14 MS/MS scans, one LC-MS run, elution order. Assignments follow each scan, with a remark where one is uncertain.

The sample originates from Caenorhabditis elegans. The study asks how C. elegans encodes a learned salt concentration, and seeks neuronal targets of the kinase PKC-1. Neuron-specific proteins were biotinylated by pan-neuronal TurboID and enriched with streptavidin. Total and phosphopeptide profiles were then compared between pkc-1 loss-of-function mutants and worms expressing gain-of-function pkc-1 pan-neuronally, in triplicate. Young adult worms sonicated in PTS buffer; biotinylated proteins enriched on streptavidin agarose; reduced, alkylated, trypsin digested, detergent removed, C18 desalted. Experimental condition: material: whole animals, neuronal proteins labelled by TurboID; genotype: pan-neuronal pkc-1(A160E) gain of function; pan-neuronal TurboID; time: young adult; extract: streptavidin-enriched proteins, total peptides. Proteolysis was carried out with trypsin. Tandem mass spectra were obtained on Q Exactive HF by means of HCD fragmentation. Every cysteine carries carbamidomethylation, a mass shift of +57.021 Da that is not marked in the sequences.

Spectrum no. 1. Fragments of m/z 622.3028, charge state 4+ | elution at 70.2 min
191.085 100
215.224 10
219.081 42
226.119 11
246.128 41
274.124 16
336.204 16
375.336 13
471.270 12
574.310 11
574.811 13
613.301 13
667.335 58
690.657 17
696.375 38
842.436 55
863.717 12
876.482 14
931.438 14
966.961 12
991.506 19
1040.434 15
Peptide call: SMVVHAGQDDLGEGVGDKAEESKK
Conf.: 90%
Formula: C102H168N30O40S; Explained intensity: 58%; Backbone bonds with an ion: 8 of 23; Taxon: Caenorhabditis elegans
Explained peaks:
191.085	a2
219.081	b2
336.204	internal-VVH
574.310	y11++
574.811	y11++ M+1
667.335	y13++
690.657	y20+++
931.438	y18++
966.961	y19++
991.506	y9
1040.434	b10

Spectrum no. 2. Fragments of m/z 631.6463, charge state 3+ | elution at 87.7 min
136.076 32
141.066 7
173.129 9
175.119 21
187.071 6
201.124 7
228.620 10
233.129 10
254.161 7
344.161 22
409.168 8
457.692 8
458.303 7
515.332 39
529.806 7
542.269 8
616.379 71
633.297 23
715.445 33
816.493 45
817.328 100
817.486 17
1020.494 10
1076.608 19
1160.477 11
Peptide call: RPSSNCDPYTVTGALVR
Conf.: 99%
Formula: C79H129N25O27S; Explained intensity: 80%; Backbone bonds with an ion: 10 of 16; Taxon: Caenorhabditis elegans
Explained peaks:
136.076	imm. Y
173.129	internal-TV-CO
175.119	y1
201.124	internal-TV
254.161	b2
409.168	b7++
457.692	b8++
458.303	y4
515.332	y5
529.806	y10-H2O++
542.269	b5
616.379	y6
715.445	y7
816.493	y8
817.328	b7
1076.608	y10
1160.477	b10-H2O

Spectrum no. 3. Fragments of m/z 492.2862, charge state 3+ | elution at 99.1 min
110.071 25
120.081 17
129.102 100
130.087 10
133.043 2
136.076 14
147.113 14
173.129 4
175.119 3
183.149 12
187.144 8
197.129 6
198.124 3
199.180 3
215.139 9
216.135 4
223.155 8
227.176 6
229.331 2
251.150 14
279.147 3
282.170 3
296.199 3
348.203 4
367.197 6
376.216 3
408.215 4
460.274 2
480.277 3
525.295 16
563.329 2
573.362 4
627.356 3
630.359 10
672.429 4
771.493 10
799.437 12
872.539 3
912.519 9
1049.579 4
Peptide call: SKPIHLTAFLGYK
Conf.: 99%
Formula: C71H111N17O17; Explained intensity: 82%; Backbone bonds with an ion: 8 of 12; Taxon: Caenorhabditis elegans
Explained peaks:
110.071	imm. H
120.081	imm. F
129.102	y1-H2O
130.087	y1-NH3
136.076	imm. Y
147.113	y1
187.144	internal-LT-CO
197.129	internal-LT-H2O
198.124	b2-H2O
215.139	internal-LT
216.135	b2
223.155	internal-IH-CO
251.150	internal-IH
282.170	b5++
348.203	internal-PIH
367.197	y3
480.277	y4
525.295	y9++
563.329	b5
627.356	y5
630.359	y11++
799.437	y7
912.519	y8
1049.579	y9

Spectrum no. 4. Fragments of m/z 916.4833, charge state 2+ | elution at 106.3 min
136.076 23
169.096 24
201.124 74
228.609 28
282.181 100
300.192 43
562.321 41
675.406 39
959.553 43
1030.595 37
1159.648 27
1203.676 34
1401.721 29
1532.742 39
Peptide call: ISVMGGEQAANVLSTVQK
Conf.: 90%
Formula: C77H134N22O27S; Explained intensity: 70%; Backbone bonds with an ion: 7 of 17; Taxon: Caenorhabditis elegans
Explained peaks:
201.124	b2
282.181	b3-H2O
300.192	b3
562.321	y5
675.406	y6
959.553	y9
1030.595	y10
1401.721	y14

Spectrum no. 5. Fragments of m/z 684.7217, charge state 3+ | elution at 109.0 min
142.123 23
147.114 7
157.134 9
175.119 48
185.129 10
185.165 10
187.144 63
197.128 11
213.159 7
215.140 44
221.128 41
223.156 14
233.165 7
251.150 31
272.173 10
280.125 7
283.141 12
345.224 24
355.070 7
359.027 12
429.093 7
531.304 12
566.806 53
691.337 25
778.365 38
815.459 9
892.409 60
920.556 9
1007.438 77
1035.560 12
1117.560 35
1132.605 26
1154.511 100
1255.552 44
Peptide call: VLKLPNAPSPGYNIEQLAK
Conf.: 90%
Formula: C94H154N24O27; Explained intensity: 15%; Backbone bonds with an ion: 5 of 18; Taxon: Caenorhabditis elegans
Explained peaks:
147.114	y1
185.165	a2
213.159	b2
566.806	y10++
815.459	y7
920.556	b9
1035.560	y9
1132.605	y10
Apparently also in the isolation window: ITFDNSCWGLR/2 at m/z 684.82, with y1 175.119, b2 215.140, y3 345.224, y4 531.304, y5 691.337, y6 778.365, y7 892.409, y8 1007.438, y9 1154.511, y10 1255.552

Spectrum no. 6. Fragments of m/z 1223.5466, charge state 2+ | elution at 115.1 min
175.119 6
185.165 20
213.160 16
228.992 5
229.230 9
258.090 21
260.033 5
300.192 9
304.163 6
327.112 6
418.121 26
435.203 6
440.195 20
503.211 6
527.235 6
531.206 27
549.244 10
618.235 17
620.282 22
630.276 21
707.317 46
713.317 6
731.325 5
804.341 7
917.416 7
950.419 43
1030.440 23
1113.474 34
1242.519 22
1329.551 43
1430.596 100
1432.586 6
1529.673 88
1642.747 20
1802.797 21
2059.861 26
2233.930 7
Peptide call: LVSSPCCIVTSEYGWSANMER
Conf.: 99%
Formula: C103H160N28O35S3; Explained intensity: 89%; Backbone bonds with an ion: 17 of 20; Taxon: Caenorhabditis elegans
Explained peaks:
175.119	y1
185.165	a2
213.160	b2
258.090	internal-PC
300.192	b3
304.163	y2
418.121	internal-PCC
435.203	y3
531.206	internal-PCCI
549.244	y4
620.282	y5
630.276	internal-PCCIV
707.317	y6
731.325	internal-PCCIVT
804.341	b7
917.416	b8
950.419	y8
1030.440	y17++
1113.474	y9
1242.519	y10
1329.551	y11
1430.596	y12
1529.673	y13
1642.747	y14
1802.797	y15
2059.861	y17
2233.930	y19

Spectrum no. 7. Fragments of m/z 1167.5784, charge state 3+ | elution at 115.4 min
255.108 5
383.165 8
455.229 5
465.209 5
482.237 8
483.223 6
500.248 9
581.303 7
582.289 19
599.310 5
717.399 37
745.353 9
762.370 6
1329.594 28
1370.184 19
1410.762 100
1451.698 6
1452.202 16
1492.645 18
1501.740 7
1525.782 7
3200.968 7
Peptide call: GNTQVVYPYLTESYSSSVDPPEKEIPVCTLK
Conf.: 60%
Explained peaks:
255.108	b3-H2O
383.165	b4-H2O
482.237	b5-H2O
483.223	b5-NH3
500.248	b5
581.303	b6-H2O
582.289	b6-NH3
599.310	b6
717.399	y6
745.353	b7-NH3
762.370	b7
1370.184	y24++
1410.762	y12
1451.698	y25++
1452.202	y25++ M+1
1525.782	y13

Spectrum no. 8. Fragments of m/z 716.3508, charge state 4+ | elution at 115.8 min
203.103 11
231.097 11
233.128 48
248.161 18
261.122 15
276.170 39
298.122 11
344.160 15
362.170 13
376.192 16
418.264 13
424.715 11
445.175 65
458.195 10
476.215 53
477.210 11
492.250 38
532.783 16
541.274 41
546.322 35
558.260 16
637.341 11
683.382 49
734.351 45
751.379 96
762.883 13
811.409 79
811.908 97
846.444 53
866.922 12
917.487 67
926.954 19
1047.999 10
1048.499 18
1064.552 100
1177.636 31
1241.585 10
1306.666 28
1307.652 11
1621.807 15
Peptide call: FKPTYNPYTEPSMEIFAYHQGLTK
Conf.: 99%
Formula: C134H192N30O38S; Explained intensity: 92%; Backbone bonds with an ion: 15 of 23; Taxon: Caenorhabditis elegans
Explained peaks:
203.103	internal-TE-CO
231.097	internal-TE
233.128	internal-PY-CO
248.161	y2
261.122	internal-PY
276.170	b2
344.160	internal-PTY-H2O
362.170	internal-PTY
376.192	b6++
418.264	y4
424.715	b7++
445.175	internal-EPSM
476.215	internal-PTYN
532.783	y9++
541.274	y14+++
546.322	y5
558.260	internal-PSMEI
637.341	b5
683.382	y6
734.351	b6-NH3
751.379	b6
762.883	y13++
811.409	y14++
811.908	y14++ M+1
846.444	y7
866.922	y15-H2O++
917.487	y8
1047.999	y18-NH3++
1048.499	y18-NH3++ M+1
1064.552	y9
1177.636	y10
1241.585	b10
1306.666	y11
1621.807	y14

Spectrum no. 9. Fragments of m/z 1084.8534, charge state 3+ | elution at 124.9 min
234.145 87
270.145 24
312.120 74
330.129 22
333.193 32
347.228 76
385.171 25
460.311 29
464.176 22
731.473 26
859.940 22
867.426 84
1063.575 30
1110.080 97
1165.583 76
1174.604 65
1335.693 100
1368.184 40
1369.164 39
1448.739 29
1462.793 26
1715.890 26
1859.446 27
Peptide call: EAESTDCLQGFQLTHSLGGGTGSGMGTLLISK
Conf.: 90%
Formula: C136H222N38O50S2; Explained intensity: 61%; Backbone bonds with an ion: 9 of 31; Taxon: Caenorhabditis elegans
Explained peaks:
234.145	y2
312.120	b3-H2O
330.129	b3
347.228	y3
460.311	y4
731.473	y7
1063.575	y11
1110.080	y23++
1165.583	y24-NH3++
1335.693	y15
1368.184	y27++

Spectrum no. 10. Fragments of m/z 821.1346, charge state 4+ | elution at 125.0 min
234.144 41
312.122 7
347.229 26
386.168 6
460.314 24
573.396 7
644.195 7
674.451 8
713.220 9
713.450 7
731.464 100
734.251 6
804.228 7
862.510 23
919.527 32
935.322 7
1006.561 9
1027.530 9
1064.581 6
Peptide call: EAEGCDCLQGFQLTHSLGGGTGSGMGTLLISK
Conf.: 90%
Formula: C136H221N39O49S3; Explained intensity: 89%; Backbone bonds with an ion: 10 of 31
Explained peaks:
234.144	y2
312.122	b3-H2O
347.229	y3
460.314	y4
573.396	y5
644.195	b6-H2O
674.451	y6
713.450	y7-H2O
731.464	y7
804.228	b7-H2O
862.510	y8
919.527	y9
935.322	b8
1006.561	y10

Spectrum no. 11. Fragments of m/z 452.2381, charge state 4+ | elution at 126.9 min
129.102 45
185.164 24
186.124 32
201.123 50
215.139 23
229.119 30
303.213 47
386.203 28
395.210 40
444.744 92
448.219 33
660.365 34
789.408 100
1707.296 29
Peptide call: GKFDIDELVEEVEKR
Conf.: 90%
Formula: C79H128N20O28; Explained intensity: 80%; Backbone bonds with an ion: 6 of 14; Taxon: Caenorhabditis elegans
Explained peaks:
186.124	b2
201.123	internal-DI-CO
229.119	internal-DI
303.213	y2
386.203	y6-H2O++
395.210	y6++
444.744	y7++
448.219	b4
660.365	y5
789.408	y6

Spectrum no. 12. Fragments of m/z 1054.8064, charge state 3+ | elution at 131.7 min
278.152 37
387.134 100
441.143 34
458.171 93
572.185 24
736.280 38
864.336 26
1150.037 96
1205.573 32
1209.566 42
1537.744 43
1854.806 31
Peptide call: CPEAMFQPSFLGMESAGIHETSYNSIMK
Conf.: 90%
Formula: C137H208N34O44S4; Explained intensity: 90%; Backbone bonds with an ion: 8 of 27; Taxon: Caenorhabditis elegans
Explained peaks:
278.152	y2
387.134	b3
458.171	b4
736.280	b6
864.336	b7
1150.037	y21++
1205.573	y22-NH3++
1209.566	y10
1537.744	y14
1854.806	y17

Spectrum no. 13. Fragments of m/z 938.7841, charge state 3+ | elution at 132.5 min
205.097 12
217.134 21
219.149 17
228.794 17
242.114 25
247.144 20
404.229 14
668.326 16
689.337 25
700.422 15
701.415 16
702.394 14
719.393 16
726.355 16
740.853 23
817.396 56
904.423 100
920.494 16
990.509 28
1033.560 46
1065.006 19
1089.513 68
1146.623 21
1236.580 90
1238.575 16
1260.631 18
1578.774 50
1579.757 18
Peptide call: SGPFGQLFRPDNYVFGQSGAGNNWAK
Conf.: 90%
Formula: C128H180N36O37; Explained intensity: 67%; Backbone bonds with an ion: 9 of 25; Taxon: Caenorhabditis elegans
Explained peaks:
205.097	internal-FG
219.149	internal-VF-CO
242.114	b3
247.144	internal-VF
404.229	y3
668.326	y13++
689.337	y6
740.853	y14-H2O++
817.396	y8
904.423	y9
990.509	b9
1089.513	y11
1236.580	y12
1578.774	b14

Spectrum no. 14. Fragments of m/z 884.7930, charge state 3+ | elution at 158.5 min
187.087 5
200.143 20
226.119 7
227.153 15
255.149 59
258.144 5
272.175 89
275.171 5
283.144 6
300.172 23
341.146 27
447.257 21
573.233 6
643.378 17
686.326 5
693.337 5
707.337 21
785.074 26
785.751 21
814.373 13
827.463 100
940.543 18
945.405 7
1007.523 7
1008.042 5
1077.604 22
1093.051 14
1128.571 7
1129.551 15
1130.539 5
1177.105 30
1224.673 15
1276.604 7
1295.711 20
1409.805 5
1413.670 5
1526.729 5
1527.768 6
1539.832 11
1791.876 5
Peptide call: WLPAGDTMLQMIAFHLPSPVTAQK
Conf.: 99%
Formula: C122H190N30O32S2; Explained intensity: 66%; Backbone bonds with an ion: 12 of 23; Taxon: Caenorhabditis elegans
Explained peaks:
226.119	internal-PAG
258.144	y2-NH3
272.175	a2
275.171	y2
300.172	b2
341.146	internal-PAGD
447.257	y4
573.233	internal-PAGDTM
643.378	y6
785.074	y22+++
827.463	y8
940.543	y9
1077.604	y10
1093.051	y20++
1128.571	y21++
1177.105	y22++
1224.673	y11
1295.711	y12
1539.832	y14